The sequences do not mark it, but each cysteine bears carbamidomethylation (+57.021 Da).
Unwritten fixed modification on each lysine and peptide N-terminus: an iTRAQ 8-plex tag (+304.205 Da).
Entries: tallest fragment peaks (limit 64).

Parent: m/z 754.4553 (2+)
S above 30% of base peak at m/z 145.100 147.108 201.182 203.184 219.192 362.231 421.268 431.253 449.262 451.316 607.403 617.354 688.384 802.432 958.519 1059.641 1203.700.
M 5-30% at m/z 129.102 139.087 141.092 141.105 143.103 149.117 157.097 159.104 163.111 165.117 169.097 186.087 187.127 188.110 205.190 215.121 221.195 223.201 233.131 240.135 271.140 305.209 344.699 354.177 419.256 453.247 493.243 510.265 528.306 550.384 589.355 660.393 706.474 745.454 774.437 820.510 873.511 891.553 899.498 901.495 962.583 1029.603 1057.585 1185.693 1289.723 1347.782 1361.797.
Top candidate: GSPAANVGVK
Confidence: very strong
Modified residues: only the fixed ones
Precursor mass error: -1.3 ppm
Intensity explained: 58%
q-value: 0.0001
Observed mass: 1506.896 Da
Interpreted peaks:
VG-CO internal 129.102
VG internal 157.097
PA internal 169.097
AN internal 186.087
NVG internal 271.140
cleaved tag 305.209
PAAN internal 354.177
b1 362.231
a2 421.268
b2-H2O 431.253
b2 449.262
y1 451.316
PAANVG internal 510.265
b3-H2O 528.306
y2 550.384
a4 589.355
y3 607.403
b4 617.354
a5 660.393
b5 688.384
y4 706.474
prec-H2O 2+ 745.454
a6 774.437
b6 802.432
y5 820.510
y6 891.553
b7 901.495
b8 958.519
y7 962.583
b9 1057.585
y8 1059.641

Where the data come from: The sample analysed here came from Capra hircus. Recorded for this sample: strain: Anhui white goat; material: ovary; itraq mix: prepubertal and pubertal ovaries. Proteins were proteolysed with trypsin. Instrument used: Q Exactive HF.